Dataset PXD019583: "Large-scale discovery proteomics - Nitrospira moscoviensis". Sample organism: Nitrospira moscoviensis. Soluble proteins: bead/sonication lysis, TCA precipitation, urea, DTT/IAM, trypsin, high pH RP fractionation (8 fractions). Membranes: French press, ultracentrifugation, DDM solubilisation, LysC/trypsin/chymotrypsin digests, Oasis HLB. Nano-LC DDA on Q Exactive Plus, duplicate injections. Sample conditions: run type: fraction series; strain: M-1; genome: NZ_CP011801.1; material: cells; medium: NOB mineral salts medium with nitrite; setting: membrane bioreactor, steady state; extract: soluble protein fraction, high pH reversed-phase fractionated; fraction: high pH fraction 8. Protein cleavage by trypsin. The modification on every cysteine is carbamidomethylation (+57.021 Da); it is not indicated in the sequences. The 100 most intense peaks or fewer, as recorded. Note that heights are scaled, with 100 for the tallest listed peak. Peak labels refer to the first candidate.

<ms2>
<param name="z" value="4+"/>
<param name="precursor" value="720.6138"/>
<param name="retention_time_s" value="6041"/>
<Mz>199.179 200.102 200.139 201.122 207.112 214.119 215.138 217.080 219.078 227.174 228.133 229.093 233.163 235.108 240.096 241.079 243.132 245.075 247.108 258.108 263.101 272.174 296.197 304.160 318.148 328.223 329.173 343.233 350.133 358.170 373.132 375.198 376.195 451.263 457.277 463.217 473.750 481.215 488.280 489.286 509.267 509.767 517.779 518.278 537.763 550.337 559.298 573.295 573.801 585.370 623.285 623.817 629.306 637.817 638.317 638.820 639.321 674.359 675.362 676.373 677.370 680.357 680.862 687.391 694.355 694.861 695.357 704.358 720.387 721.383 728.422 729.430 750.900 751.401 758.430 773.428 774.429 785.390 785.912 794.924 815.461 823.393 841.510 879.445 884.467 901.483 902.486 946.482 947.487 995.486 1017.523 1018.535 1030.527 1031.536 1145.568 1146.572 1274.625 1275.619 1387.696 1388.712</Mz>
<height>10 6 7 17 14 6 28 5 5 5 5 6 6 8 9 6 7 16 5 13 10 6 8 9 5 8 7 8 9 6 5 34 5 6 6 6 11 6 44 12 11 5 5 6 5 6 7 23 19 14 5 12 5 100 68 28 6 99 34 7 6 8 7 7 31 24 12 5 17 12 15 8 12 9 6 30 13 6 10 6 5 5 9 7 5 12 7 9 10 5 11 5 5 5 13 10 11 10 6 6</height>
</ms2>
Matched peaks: 304.160 y2+, 375.198 y3+, 488.280 y4+, 674.359 y5+, 773.428 y6+, 901.483 y7+, 1030.527 y8+, 201.122 b2+, 451.263 b4+, 550.337 b5+, 687.391 b6+, 758.430 b7+, 946.482 b9+, 473.750 b9++, 1017.523 b10+, 509.267 b10++, 573.295 b11++, 1274.625 b12+, 637.817 b12++, 1387.696 b13+, 694.355 b13++, 750.900 b14++, 358.170 y3-NH3+, 329.173 y5-NH3++, 884.467 y7-NH3+, 296.197 b3-H2O+, 629.306 b12-NH3++, 199.179 internal-LL-CO, 200.102 internal-AQ, 200.139 internal-QV-CO, 207.112 internal-SF-CO, 215.138 internal-EI-CO, 217.080 internal-DE-CO, 227.174 internal-LL, 228.133 internal-QV, 235.108 internal-SF, 240.096 internal-QE-H2O, 243.132 internal-EI, 245.075 internal-DE, 258.108 internal-QE, 263.101 internal-FD, 350.133 internal-SFD, 373.132 internal-DEQ, 463.217 internal-LSFD, 489.286 y4+ 13C, 509.767 b10++ 13C, 573.801 b11++ 13C, 638.317 b12++ 13C, 638.820 b12++ 13C2, 639.321 b12++ 13C3, 675.362 y5+ 13C, 694.861 b13++ 13C, 695.357 b13++ 13C2, 751.401 b14++ 13C, 774.429 y6+ 13C, 902.486 y7+ 13C, 947.487 b9+ 13C, 1018.535 b10+ 13C, 1031.536 y8+ 13C, 1275.619 b12+ 13C
First choice: SLLHVHAGMAQEILSFDEQVWLAER, 0.99
Molecular formula: C129H199N35O38S; Calculated monoisotopic mass: 2878.4436 Da; Mass error: -6.1 ppm; Bonds covered: 18 of 24; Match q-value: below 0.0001; Protein: Bifunctional uridylyltransferase/uridylyl-removing enzyme (glnD, A0A0K2GAR8); Position in protein: 264-288; Species: Nitrospira moscoviensis; Neutral mass: 2878.426 Da; Residues whose order the peaks leave open: S1-L2, L3-H4, G8-M9, S15-D17, E24-R25